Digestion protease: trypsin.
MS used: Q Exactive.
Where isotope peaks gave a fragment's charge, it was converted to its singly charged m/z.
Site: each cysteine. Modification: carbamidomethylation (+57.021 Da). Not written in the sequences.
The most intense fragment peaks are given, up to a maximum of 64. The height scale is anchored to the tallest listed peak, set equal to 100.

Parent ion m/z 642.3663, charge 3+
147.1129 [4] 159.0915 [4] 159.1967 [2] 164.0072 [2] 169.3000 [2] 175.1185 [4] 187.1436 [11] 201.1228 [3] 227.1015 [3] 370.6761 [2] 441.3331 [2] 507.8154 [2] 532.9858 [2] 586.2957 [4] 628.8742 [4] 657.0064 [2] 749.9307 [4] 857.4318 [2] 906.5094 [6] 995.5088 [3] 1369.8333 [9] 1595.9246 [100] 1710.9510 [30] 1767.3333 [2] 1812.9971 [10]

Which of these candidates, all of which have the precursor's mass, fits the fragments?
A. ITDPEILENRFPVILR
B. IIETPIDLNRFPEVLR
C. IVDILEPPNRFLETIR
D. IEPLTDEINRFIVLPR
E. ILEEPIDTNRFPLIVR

Answer: A

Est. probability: 99%
Labelled peaks: 175.1185: y1+, 507.8154: y8++, 628.8742: y10++, 1369.8333: y11+, 749.9307: y12++, 1595.9246: y13+, 1710.9510: y14+, 906.5094: y15++, 187.1436: a2+, 227.1015: PE internal